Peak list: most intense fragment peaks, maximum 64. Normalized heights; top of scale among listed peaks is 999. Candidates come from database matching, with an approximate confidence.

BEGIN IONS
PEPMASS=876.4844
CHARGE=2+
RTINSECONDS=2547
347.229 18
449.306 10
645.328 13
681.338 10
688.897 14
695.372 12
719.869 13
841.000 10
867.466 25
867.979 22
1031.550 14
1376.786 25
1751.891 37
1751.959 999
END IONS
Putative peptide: IFDQ[Deamidated]SGRLITSSVSLK [40%]
Observed mass: 1750.954 Da
Labelled peaks:
| m/z | ion |
|---|---|
| 1751.959 | parent |
| 1376.786 | y13 |
| 867.466 | parent-H2O^2 |
| 867.979 | parent-NH3^2 |
| 347.229 | y3 |
| 688.897 | y13^2 |
| 1031.550 | b9 |
| 645.328 | b12-NH3^2 |

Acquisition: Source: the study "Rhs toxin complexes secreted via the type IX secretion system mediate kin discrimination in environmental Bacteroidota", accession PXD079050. Sample origin: Chryseobacterium nematophagum. Recorded for this sample: material: culture supernatant (secreted proteins); genotype: wild type; time: overnight culture; extract: TCA precipitation. The proteins underwent trypsin digestion. What were the spectra measured on? timsTOF HT.